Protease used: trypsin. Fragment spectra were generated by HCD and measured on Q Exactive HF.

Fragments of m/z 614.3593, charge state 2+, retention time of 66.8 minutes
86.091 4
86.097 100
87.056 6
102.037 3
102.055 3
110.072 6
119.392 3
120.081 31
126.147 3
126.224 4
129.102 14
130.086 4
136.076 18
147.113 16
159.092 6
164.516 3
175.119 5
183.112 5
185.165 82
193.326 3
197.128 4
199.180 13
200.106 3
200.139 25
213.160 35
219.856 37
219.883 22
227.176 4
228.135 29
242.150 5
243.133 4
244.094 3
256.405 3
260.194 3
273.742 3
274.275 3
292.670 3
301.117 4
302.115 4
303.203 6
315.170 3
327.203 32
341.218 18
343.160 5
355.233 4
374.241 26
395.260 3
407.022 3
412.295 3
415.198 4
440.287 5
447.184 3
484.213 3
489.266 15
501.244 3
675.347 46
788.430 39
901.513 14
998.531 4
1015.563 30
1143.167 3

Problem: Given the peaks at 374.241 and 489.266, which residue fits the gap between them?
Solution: Delta = 115.025; match: aspartate (D) (residue mass 115.027).

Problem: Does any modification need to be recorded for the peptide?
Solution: The answer is no.

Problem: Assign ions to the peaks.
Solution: L/I immonium 86.10, N immonium 87.06, y1-18 129.10, y1-17 130.09, y1 147.11, W immonium 159.09, a2 185.17, internal-LL-28 199.18, internal-LN-28 200.14, b2 213.16, internal-LL 227.18, internal-LN 228.14, internal-DAG 244.09, internal-WD 302.12, y3 303.20, b3 327.20, internal-LNL 341.22, internal-DAGV 343.16, y4 374.24, a4 412.30, internal-LWD 415.20, b4 440.29, y5 489.27, y6 675.35, y7 788.43, y8 901.51, y9-17 998.53, y9 1015.56

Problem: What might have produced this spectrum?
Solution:
1) VLNLLWDAGVK | 0.99

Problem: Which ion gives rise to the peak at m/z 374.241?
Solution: The signal at m/z 374.241 corresponds to y4, namely the last 4 residues (AGVK), charge 1+.

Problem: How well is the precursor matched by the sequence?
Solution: +1.4 ppm, based on a calculated m/z of 614.3584.

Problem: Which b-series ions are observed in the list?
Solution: b2, b3 and b4.